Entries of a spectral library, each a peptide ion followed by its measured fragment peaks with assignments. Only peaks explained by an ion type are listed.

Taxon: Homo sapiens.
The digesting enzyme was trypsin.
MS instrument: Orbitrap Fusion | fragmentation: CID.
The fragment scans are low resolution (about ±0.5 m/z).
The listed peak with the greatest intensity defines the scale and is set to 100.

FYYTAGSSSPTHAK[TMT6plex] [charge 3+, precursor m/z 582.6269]
283.1 14 a2
311.1 15 b2
376.1 5 y1
391.6 9 y5 2+ or y10 3+
435.2 12 y6 2+
474.1 7 b3
479.0 12 y7 2+
550.7 76 y9 2+
575.2 11 b4
576.7 46 p-H2O 3+
586.3 7 y10 2+
636.9 47 y11 2+
646.2 15 b5
703.2 4 b6
709.5 6 y12-H2O 2+
718.4 100 y12 2+
800.1 4 y13 2+
How sure: secure

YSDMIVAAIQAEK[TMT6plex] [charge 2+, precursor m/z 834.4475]
376.3 41 y1
505.3 54 y2
576.3 65 y3
582.2 7 a5
592.2 5 b5-H2O
610.2 17 b5
681.3 7 a6
686.3 11 y4-H2O
691.3 8 b6-H2O
704.4 100 y4
709.3 24 b6
752.3 9 a7
762.3 9 b7-H2O
780.3 31 b7
817.5 74 y5
818.5 7 y5 isotope
825.5 16 p-H2O 2+
851.3 38 b8
888.5 58 y6
946.4 10 b9-H2O
959.5 64 y7
960.4 6 y7 isotope
964.4 82 b9
965.4 7 b9 isotope
1058.6 52 y8
1059.6 6 y8 isotope
1092.5 32 b10
1163.5 48 b11
1164.4 8 b11 isotope
1171.7 10 y9
1292.5 45 b12
How sure: secure